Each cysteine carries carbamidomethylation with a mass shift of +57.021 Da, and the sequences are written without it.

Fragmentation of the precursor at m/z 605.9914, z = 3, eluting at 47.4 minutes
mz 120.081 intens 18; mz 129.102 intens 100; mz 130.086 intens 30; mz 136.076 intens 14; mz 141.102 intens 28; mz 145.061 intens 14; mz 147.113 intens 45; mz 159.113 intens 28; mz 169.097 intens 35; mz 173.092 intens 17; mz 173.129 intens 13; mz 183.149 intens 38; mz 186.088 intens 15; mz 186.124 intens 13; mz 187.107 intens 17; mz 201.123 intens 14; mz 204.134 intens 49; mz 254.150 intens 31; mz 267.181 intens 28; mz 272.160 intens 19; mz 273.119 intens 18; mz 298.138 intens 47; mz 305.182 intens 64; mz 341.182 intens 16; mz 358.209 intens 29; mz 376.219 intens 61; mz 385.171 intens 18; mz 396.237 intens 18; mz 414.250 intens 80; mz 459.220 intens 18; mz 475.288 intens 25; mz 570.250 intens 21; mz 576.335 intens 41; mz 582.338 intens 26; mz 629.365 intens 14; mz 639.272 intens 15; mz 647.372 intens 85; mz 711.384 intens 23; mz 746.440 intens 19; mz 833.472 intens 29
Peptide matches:
* KWVPAESGQSVATVATGK: firm, 99%
PTMs: none
Elemental formula: C80H130N22O26
Monoisotopic mass: 1814.9527 Da
Precursor neutral mass: 1814.952 Da
Labelled peaks: y1 at 147.113; y2 at 204.134; y3 at 305.182; y4 at 376.219; y5 at 475.288; y6 at 576.335; y7 at 647.372; y8 at 746.440; y9 at 833.472; b3 at 414.250; b5 at 582.338; b6 at 711.384; y1-H2O at 129.102; y1-NH3 at 130.086; y2-H2O at 186.124; y2-NH3 at 187.107; y4-H2O at 358.209; y7-H2O at 629.365; b3-H2O at 396.237; internal-PA-CO at 141.102; internal-SG at 145.061; internal-PA at 169.097; internal-AT at 173.092; internal-TV-CO at 173.129; internal-GQ at 186.088; internal-TV at 201.123; internal-VAT-H2O at 254.150; internal-VAT at 272.160; internal-SGQ at 273.119; internal-PAE at 298.138; internal-PAES at 385.171; internal-PAESGQ at 570.250

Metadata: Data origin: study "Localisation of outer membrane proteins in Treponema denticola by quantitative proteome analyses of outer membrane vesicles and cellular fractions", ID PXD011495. The sample derives from Treponema denticola ATCC 35405. SDS-PAGE for 6 min, in-gel trypsin digestion, Orbitrap (Q Exactive) LC-MS/MS, label-free quantification with MaxQuant. The sample: strain: ATCC 35405. Protease used: trypsin. Instrument | Q Exactive.